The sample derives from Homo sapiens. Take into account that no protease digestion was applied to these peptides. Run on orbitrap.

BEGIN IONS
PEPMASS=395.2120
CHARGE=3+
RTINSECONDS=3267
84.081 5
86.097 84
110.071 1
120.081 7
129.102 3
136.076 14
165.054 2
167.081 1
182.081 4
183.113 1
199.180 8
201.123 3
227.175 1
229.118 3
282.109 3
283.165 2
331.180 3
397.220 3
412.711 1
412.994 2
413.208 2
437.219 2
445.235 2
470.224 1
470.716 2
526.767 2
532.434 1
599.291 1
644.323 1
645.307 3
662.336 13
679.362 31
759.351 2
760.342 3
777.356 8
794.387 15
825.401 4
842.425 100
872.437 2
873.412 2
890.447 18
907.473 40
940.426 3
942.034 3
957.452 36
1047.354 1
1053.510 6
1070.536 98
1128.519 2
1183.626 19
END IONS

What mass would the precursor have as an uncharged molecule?
1182.614 Da, the result of (m/z minus 1.00728) times 3.

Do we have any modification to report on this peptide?
No reportable modification.

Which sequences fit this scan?
ILDSRRFNY
Match probability: 0.99

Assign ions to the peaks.
86.097 -> immonium L/I; 120.081 -> immonium F; 136.076 -> immonium Y; 182.081 -> y1; 199.180 -> a2; 201.123 -> internal LD-CO; 227.175 -> b2; 229.118 -> internal LD; 412.711 -> y6-H2O 2+; 413.208 -> y6-NH3 2+; 470.224 -> y7-H2O 2+; 470.716 -> y7-NH3 2+; 526.767 -> y8-H2O 2+; 599.291 -> y4; 825.401 -> y6-NH3; 842.425 -> y6; 940.426 -> y7-NH3; 957.452 -> y7; 1053.510 -> y8-NH3; 1070.536 -> y8; 1183.626 -> precursor

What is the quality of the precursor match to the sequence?
The m/z should be 395.2121 in theory, so the error is -0.3 ppm.

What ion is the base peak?
You are looking at y6 at m/z 842.425, which corresponds to the last 6 residues (SRRFNY), charge 1+.

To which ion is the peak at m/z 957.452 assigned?
What appears at m/z 957.452 is y7, namely the last 7 residues (DSRRFNY), charge 1+.